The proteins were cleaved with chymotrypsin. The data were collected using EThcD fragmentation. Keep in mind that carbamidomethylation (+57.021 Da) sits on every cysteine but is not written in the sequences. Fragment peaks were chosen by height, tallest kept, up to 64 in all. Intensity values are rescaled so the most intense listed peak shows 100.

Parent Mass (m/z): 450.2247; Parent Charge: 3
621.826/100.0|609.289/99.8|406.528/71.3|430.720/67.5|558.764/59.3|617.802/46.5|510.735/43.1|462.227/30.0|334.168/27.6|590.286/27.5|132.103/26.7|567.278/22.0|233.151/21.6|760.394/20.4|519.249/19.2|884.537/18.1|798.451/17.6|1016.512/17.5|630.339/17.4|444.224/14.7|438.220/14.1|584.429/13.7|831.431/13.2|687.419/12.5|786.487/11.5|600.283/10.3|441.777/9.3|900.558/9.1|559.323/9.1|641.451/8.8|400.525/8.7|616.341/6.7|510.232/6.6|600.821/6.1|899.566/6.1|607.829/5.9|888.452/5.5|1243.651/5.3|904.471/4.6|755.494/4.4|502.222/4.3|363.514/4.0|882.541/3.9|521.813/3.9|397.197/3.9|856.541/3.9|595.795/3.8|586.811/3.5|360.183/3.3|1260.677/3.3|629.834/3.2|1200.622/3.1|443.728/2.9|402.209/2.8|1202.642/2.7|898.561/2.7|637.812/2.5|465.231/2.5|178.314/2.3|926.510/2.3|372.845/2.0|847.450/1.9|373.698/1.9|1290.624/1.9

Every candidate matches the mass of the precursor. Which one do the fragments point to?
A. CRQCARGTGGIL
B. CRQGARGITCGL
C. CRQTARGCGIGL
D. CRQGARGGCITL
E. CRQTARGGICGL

Option: D; peptide: CRQGARGGCITL.

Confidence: high, 99%
Peak identities: 132.103 [y1]; 233.151 [y2]; 334.168 [c2]; 373.698 [c6++]; 402.209 [c7++]; 430.720 [c8++]; 444.224 [precursor-H2O+++]; 462.227 [c3]; 502.222 [b4]; 510.735 [c9++]; 519.249 [c4]; 558.764 [b10++]; 567.278 [c10++]; 586.811 [z11++]; 590.286 [c5]; 600.283 [b11-H2O++]; 609.289 [b11++]; 617.802 [c11++]; 760.394 [z7]; 831.431 [z8]; 847.450 [y8]; 888.452 [z9]; 904.471 [y9]; 1016.512 [z10]